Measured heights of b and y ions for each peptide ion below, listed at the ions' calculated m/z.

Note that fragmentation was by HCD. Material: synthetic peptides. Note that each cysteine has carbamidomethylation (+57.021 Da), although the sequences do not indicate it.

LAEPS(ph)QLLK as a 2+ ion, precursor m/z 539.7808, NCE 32
(147.113,280) [y1]
(185.128,1000) [b2]
(260.197,170) [y2]
(314.171,110) [b3]
(373.281,80) [y3]
(383.199,280) [y6 2+]
(501.340,80) [y4]
(765.391,140) [y6]
(965.470,110) [y8]

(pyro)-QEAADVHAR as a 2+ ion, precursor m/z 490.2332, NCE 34
(175.119,310) [y1]
(241.082,240) [b2]
(241.645,300) [y4 2+]
(246.156,510) [y2]
(299.159,230) [y5 2+]
(312.119,740) [b3]
(334.677,350) [y6 2+]
(370.196,280) [y7 2+]
(383.156,220) [b4]
(383.215,970) [y3]
(434.717,20) [y8 2+]
(482.283,670) [y4]
(498.183,260) [b5]
(597.310,1000) [y5]
(668.347,440) [y6]
(734.310,70) [b7]
(739.385,250) [y7]

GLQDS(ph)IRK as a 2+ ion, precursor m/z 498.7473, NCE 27
(147.113,380) [y1]
(171.113,1000) [b2]
(299.171,400) [b3]
(303.214,140) [y2]
(413.695,150) [y6 2+]
(416.298,190) [y3]
(470.237,210) [y7 2+]
(583.296,200) [y4]
(698.323,390) [y5]
(826.382,280) [y6]
(850.382,120) [b7]

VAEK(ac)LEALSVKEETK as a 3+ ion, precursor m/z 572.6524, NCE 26
(147.113,20) [y1]
(171.113,280) [b2]
(248.160,140) [y2]
(300.155,100) [b3]
(377.203,20) [y3]
(410.724,40) [y7 2+]
(467.266,30) [y8 2+]
(470.261,50) [b4]
(502.785,90) [y9 2+]
(506.246,30) [y4]
(567.306,200) [y10 2+]
(583.345,20) [b5]
(623.848,480) [y11 2+]
(634.341,60) [y5]
(670.377,10) [b12 2+]
(708.901,430) [y12 2+]
(712.388,20) [b6]
(733.409,40) [y6]
(734.898,20) [b13 2+]
(773.422,1000) [y13 2+]
(783.425,30) [b7]
(808.941,870) [y14 2+]
(820.441,150) [y7]
(896.509,10) [b8]
(933.525,70) [y8]
(1004.562,80) [y9]
(1133.605,80) [y10]
(1246.689,60) [y11]

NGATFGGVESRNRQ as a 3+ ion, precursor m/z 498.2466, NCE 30
(147.076,120) [y1]
(172.072,180) [b2]
(243.109,150) [b3]
(330.680,70) [y5 2+]
(344.156,20) [b4]
(473.247,90) [y8 2+]
(501.757,700) [y9 2+]
(575.292,640) [y10 2+]
(625.815,1000) [y11 2+]
(660.354,30) [y5]
(661.334,300) [y12 2+]
(689.845,240) [y13 2+]

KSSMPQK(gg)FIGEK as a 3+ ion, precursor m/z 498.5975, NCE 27
(147.113,200) [y1]
(216.134,30) [b2]
(276.155,80) [y2]
(297.168,30) [y5 2+]
(303.166,50) [b3]
(330.163,40) [b6 2+]
(333.177,710) [y3]
(418.237,160) [y6 2+]
(434.207,600) [b4]
(446.261,510) [y4]
(451.232,180) [b7 2+]
(524.766,60) [b8 2+]
(530.793,980) [y8 2+]
(593.329,1000) [y5]
(596.313,80) [y9 2+]
(659.318,350) [b6]
(674.340,40) [b11 2+]
(683.345,210) [y11 2+]
(835.467,510) [y6]
(901.456,80) [b7]
(963.526,70) [y7]
(1048.524,60) [b8]
(1060.579,160) [y8]

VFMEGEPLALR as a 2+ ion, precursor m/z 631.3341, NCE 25
(175.119,40) [y1]
(247.144,690) [b2]
(288.203,50) [y2]
(359.240,50) [y3]
(378.185,130) [b3]
(507.227,110) [b4]
(508.266,380) [y9 2+]
(564.249,20) [b5]
(569.377,610) [y5]
(581.800,180) [y10 2+]
(693.291,100) [b6]
(698.420,110) [y6]
(755.441,750) [y7]
(884.484,640) [y8]
(1015.524,1000) [y9]
(1162.593,70) [y10]